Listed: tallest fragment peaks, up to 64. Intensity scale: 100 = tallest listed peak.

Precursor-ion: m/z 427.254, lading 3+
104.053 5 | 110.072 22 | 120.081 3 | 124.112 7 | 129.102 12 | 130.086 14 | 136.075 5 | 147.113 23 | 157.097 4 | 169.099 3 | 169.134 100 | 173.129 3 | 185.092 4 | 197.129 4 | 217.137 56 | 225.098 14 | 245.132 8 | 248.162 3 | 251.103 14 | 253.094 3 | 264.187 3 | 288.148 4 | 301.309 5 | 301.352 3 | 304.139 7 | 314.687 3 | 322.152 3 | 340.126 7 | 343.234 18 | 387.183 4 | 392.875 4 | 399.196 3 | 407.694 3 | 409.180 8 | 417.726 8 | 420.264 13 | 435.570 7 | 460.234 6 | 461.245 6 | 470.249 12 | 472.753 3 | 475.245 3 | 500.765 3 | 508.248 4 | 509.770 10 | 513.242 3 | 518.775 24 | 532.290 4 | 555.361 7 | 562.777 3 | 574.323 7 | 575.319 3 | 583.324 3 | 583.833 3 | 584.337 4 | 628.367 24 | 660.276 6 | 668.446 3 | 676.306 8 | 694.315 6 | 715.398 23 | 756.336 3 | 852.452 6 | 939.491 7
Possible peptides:
1. LTRIAIVNHDK (very likely, 90%)
Intensity explained: 16%; Bond coverage: 6 of 10; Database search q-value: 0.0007; Organism: Mus musculus; Neutral mass: 1278.740 Da; Residues whose order the peaks leave open: T2-A5, H9-D10
Fragment annotation: 110.072 immonium H, 129.102 y1-H2O, 130.086 y1-NH3, 147.113 y1, 197.129 b2-H2O, 399.196 y3, 513.242 y4, 555.361 b5, 575.319 y10-NH3(2+), 583.833 y10(2+), 668.446 b6
Probably mixed in: LMPSHSPSTPVK [z=3] - 245.132 b2, 343.234 y3, 628.367 y6, 715.398 y7, 852.452 y8, 939.491 y9

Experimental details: The sample was sourced from Mus musculus. Recorded for this sample: strain: C57BL/10J; extract: SDS lysate, MED FASP LysC and trypsin digest. The peptides come from proteins digested with trypsin. Instrument: Q Exactive HF; fragmentation: HCD.